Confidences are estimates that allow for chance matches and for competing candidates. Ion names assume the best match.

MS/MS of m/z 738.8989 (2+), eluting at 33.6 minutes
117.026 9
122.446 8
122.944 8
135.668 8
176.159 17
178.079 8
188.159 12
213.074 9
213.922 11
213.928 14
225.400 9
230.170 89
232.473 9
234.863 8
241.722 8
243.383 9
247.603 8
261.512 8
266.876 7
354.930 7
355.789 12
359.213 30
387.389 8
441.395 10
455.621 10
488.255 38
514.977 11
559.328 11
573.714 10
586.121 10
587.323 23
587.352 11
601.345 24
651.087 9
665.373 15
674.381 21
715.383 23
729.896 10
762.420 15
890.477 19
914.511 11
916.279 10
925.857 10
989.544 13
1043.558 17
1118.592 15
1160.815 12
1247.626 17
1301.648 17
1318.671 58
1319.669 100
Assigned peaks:
762.420 y4
890.477 y5 +Q
989.544 y6 +V
1118.592 y7 +E
359.213 b1 +[TMT6plex]-E
488.255 b2 +E
587.323 b3 +V
715.383 b4 +Q
601.345 b6(2+) +K[TMT6plex]E
665.373 b7(2+) +Q
559.328 a3
729.896 precursor-18(2+)
230.170 whole tag
Peptide matches:
  [TMT6plex]-EEVQK[TMT6plex]EQE	99%
Modified residues: a TMT 6/10/11-plex tag on the N-terminus and a TMT 6/10/11-plex tag on K5; Elemental formula: C57[13C]8H107N13[15N]2O23; Calculated monoisotopic mass: 1475.7873 Da; Error: -2.8 ppm; Explained intensity: 38%; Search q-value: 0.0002; Protein: Eukaryotic translation initiation factor 4H (EIF4H, A0A9L0RKW5); Location: 300-307; Neutral mass: 1475.783 Da; Stretches of unproven order: K5-E6

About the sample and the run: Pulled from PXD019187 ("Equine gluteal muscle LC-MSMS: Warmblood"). organism=Equus caballus. The study asks which molecular changes drive myofibrillar myopathy (MFM) in Warmblood horses. Gluteus medius biopsies from 5 MFM and 4 control Warmblood horses were profiled by TMT10 quantitative proteomics alongside a separate mRNA-seq dataset. Sample details: strain: Warmblood; material: gluteus medius muscle; mixed groups: myofibrillar myopathy and control horses in one TMT10 set; extract: RIPA buffer protein extract, tryptic peptides. Digest: trypsin. The mass spectrometer was Q Exactive HF.